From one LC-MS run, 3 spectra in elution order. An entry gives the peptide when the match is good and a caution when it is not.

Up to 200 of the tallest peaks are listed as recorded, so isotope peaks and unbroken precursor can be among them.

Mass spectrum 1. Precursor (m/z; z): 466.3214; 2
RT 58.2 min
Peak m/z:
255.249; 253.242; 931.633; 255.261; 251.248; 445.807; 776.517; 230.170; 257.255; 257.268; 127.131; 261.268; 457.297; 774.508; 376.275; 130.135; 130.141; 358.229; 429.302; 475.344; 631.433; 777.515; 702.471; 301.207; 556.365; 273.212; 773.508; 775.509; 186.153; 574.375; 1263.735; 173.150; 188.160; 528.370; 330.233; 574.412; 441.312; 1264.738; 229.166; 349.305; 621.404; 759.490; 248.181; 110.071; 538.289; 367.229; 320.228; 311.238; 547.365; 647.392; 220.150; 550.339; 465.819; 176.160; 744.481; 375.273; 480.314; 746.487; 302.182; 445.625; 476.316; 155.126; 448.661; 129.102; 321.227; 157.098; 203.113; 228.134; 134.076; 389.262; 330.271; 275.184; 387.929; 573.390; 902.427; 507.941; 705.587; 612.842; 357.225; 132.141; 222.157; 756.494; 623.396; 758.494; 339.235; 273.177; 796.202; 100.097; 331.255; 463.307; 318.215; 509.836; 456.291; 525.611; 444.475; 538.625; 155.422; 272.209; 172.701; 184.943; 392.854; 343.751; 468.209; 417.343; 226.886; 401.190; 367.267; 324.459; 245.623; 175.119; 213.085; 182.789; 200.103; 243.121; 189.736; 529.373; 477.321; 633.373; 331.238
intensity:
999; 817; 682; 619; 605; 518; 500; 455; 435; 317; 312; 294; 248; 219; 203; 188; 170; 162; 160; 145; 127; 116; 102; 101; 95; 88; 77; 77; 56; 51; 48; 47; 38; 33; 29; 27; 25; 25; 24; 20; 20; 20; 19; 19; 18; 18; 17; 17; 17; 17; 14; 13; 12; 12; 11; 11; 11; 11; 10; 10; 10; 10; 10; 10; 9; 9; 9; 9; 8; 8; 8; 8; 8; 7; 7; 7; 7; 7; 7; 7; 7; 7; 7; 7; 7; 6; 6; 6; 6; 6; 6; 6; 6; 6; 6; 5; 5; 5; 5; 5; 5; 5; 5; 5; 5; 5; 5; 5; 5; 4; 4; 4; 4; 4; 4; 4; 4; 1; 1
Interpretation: no reliable match
Observed mass: 930.628 Da

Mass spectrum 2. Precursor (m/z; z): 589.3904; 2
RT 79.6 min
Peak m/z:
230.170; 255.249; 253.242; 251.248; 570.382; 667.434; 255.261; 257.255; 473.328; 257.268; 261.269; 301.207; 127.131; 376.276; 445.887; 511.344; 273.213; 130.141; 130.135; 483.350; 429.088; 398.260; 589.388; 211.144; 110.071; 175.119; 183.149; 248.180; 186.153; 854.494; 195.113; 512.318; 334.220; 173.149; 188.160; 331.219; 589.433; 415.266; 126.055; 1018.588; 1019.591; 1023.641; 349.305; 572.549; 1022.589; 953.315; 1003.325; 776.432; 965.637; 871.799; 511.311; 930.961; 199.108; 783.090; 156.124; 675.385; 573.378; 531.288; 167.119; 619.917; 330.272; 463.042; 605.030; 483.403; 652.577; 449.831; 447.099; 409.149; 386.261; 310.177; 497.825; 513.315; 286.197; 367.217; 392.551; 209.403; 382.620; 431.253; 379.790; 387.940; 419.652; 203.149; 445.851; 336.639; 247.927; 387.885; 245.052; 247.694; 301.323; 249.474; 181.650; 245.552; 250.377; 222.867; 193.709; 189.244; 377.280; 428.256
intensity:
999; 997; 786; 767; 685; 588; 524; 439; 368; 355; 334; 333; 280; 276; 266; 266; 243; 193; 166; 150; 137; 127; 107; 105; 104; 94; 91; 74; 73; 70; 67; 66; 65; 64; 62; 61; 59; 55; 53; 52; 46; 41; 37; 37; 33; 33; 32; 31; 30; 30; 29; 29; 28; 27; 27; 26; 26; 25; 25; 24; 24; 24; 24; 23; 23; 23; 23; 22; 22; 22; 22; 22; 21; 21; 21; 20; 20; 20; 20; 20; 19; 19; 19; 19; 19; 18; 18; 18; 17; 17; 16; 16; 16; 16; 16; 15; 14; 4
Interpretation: [TMT6plex]-APLPPPK[TMT6plex] (medium, 65%); anything else (very low, 35%)
Observed mass: 1176.766 Da
Fragment assignments: 376.28 y1, 473.33 y2, 570.38 y3, 667.43 y4, 334.22 y4^2+, 301.21 b1, 398.26 b2, 511.34 b3, 273.21 a1, 483.35 a3, 589.39 prec^2+, 230.17 cleaved tag, 127.13 reporter ion, 130.14 reporter ion, 130.14 reporter ion, 377.28 y1 13C

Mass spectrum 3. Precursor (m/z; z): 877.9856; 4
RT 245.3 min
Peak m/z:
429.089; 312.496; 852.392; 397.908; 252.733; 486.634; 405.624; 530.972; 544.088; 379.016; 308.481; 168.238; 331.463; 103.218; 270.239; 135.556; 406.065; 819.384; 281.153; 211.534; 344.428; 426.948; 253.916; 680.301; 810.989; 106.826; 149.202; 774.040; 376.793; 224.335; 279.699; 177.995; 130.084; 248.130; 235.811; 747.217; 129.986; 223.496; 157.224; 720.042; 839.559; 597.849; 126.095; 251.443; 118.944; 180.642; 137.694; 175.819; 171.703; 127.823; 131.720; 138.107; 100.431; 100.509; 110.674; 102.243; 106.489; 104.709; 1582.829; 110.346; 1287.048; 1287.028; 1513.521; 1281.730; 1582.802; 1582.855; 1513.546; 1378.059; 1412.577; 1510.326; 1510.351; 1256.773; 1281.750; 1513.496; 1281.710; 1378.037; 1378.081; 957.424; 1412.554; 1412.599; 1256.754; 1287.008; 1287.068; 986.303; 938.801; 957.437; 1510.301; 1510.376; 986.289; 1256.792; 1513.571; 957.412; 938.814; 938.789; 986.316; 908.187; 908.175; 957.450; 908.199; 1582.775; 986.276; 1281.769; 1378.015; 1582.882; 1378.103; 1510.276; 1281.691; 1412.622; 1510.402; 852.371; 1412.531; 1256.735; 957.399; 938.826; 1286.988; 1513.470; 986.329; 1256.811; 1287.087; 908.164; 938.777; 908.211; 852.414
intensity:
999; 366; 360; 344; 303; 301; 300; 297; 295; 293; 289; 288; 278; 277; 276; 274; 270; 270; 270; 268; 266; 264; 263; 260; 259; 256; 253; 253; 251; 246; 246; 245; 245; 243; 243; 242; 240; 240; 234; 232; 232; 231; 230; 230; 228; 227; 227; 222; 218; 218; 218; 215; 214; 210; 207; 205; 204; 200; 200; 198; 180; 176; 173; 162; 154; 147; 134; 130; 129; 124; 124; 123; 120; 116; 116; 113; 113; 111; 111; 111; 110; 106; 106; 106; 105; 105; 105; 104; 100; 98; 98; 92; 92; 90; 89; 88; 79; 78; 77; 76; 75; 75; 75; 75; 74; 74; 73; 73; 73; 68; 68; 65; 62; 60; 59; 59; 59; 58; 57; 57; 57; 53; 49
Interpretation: unassigned
Observed mass: 3507.913 Da

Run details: Organism of origin: Cyprinodon variegatus. Conditions of this sample: run type: fraction series; material: liver; sex: male; TMT mix: 5 ethinyl estradiol 100 ng/L pools and 5 solvent control (DMSO) pools; time: 7 days exposure. The sample was digested using trypsin. Mass spectrometer: LTQ Orbitrap Elite.